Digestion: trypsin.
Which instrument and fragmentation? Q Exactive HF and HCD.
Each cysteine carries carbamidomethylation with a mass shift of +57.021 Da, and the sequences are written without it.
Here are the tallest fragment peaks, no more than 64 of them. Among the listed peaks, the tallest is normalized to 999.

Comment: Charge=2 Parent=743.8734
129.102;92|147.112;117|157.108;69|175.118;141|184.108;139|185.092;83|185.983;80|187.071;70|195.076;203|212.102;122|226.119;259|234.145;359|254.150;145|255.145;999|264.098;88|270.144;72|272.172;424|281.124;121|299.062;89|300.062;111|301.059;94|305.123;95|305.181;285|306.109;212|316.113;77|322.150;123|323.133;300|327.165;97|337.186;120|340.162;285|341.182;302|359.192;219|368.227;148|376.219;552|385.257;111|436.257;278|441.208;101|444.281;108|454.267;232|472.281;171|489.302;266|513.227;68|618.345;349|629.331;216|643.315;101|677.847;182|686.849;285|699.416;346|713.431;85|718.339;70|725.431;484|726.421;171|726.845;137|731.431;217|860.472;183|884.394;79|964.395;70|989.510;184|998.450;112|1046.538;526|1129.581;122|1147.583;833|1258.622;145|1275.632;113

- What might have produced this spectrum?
  NPQTGEEIEIAASK (confidence 99%)

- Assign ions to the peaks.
  y1-H2O at 129.102, y1 at 147.112, a2 at 184.108, GE internal at 187.071, b2-NH3 at 195.076, b2 at 212.102, PQ internal at 226.119, y2 at 234.145, y3 at 305.181, GEE internal at 316.113, b3-H2O at 322.150, b3-NH3 at 323.133, PQT internal at 327.165, b3 at 340.162, y4-NH3 at 359.192, y4 at 376.219, b4 at 441.208, y5-NH3 at 472.281, y5 at 489.302, PQTGE internal at 513.227, y6 at 618.345, y13-H2O++ at 677.847, y13++ at 686.849, y7 at 731.431, y8 at 860.472, y9 at 989.510, b9 at 998.450, y10 at 1046.538, y11-H2O at 1129.581, y11 at 1147.583, y12-NH3 at 1258.622, y12 at 1275.632

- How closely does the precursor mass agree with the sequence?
  Computed m/z 743.8728, giving +0.8 ppm error.

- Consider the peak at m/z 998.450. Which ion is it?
  The m/z 998.450 peak is b9, meaning the first 9 residues (NPQTGEEIE), charge 1+.

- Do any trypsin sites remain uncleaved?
  No missed cleavages.